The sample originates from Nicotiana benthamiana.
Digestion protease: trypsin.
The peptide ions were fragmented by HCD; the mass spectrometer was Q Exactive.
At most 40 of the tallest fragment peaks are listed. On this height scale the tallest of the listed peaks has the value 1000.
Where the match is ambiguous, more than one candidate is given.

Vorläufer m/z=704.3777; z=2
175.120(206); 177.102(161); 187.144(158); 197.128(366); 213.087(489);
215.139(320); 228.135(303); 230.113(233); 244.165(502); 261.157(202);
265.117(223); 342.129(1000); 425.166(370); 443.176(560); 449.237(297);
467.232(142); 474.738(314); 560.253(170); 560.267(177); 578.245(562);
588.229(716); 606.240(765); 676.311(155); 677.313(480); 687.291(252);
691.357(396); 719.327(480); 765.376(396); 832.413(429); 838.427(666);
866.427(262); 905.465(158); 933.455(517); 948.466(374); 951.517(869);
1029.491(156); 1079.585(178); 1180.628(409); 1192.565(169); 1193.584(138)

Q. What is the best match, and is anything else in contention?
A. INTQLFLESTNK (99%)

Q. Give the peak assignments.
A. 951.517 -> y8 | 838.427 -> y7 | 1180.628 -> y10 | 691.357 -> y6 | 228.135 -> b2 | 449.237 -> y4 | 261.157 -> y2 | 1079.585 -> y9 | 560.267 -> y5-18

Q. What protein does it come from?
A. Protein TIC 214 (TIC214, Q3C1P6, Nicotiana sylvestris), residues 1169 to 1180; number of other genes with the same peptide: 1.

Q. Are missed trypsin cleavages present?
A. None were missed.

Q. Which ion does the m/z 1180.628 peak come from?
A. m/z 1180.628 corresponds to y10, i.e. the last 10 residues (TQLFLESTNK), charge 1+.

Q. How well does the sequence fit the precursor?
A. Error +0.2 ppm vs. calculated m/z 704.3775.